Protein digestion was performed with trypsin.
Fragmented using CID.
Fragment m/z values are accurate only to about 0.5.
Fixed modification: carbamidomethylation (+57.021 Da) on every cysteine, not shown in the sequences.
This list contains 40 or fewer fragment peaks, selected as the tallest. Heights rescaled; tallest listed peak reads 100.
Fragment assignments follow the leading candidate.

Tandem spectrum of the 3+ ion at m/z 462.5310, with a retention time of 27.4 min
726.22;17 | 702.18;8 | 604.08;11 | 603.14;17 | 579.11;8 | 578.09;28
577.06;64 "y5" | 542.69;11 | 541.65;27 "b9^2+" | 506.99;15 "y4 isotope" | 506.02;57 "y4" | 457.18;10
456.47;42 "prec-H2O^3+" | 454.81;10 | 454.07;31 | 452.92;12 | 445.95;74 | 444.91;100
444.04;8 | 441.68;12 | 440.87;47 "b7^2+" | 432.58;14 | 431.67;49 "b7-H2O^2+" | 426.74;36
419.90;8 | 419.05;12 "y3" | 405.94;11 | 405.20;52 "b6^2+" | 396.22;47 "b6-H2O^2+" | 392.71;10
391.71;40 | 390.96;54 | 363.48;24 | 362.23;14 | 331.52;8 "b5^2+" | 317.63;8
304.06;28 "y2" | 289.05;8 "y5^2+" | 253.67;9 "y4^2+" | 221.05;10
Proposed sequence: TEHM[+15.9949]FFASDER
Probability correct: 99%
Elemental formula: C59H84N16O21S | Calculated monoisotopic mass: 1384.5718 Da | Precursor mass error: -0.4 ppm | Explained intensity: 44% | Cleavages seen: 5 of 10 | Neutral mass: 1384.571 Da